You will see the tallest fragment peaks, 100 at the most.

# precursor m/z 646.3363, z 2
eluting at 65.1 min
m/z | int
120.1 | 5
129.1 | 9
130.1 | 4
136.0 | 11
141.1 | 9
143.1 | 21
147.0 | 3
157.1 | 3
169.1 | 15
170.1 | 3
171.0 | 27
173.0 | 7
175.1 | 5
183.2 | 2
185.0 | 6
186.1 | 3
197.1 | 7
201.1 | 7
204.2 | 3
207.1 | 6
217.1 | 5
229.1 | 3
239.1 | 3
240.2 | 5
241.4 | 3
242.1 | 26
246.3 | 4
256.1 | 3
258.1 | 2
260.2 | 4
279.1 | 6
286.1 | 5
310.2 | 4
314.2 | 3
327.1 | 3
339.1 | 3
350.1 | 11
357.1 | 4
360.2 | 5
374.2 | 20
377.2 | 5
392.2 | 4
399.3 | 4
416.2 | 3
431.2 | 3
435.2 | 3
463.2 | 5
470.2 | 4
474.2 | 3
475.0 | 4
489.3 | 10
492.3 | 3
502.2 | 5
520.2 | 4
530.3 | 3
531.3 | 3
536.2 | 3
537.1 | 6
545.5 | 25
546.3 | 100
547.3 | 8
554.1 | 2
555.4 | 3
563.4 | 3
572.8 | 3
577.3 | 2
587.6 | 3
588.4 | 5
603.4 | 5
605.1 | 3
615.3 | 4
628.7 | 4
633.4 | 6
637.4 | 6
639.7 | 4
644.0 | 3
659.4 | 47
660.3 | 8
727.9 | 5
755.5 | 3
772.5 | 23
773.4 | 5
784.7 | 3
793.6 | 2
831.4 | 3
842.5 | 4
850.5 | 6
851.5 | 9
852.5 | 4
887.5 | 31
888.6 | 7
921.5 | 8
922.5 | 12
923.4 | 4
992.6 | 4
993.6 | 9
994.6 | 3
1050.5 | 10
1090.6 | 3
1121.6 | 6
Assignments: 546.3 [y5], 659.4 [y6], 887.5 [y8], 171.0 [b2], 242.1 [b3], 772.5 [y7], 143.1 [a2], 374.2 [y3], 136.0 [imm(Y)], 489.3 [y4], 1050.5 [y9], 660.3 [y6 isotope], 547.3 [y5 isotope], 888.6 [y8 isotope], 1121.6 [y10], 633.4 [b6], 175.1 [y1], 377.2 [a4], 773.4 [y7 isotope], 502.2 [b5-H2O], 520.2 [b5], 615.3 [b6-H2O], 246.3 [y2], 492.3 [a5], 157.1 [y1-H2O]
Proposed sequence: GLAYDLIGDQAR
Probability correct: 99%
Bonds covered: 10 of 11; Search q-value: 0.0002; Observed mass: 1290.658 Da; Order not fixed by the main ion series: G1-L2

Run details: Species listed for the study: Rhizobium sp. Leaf68 and Sphingomonas sp. Leaf257. Cleaved with trypsin. Instrument: Orbitrap Fusion; fragmentation: HCD. Fragment masses are of low resolution, good to about 0.5 m/z.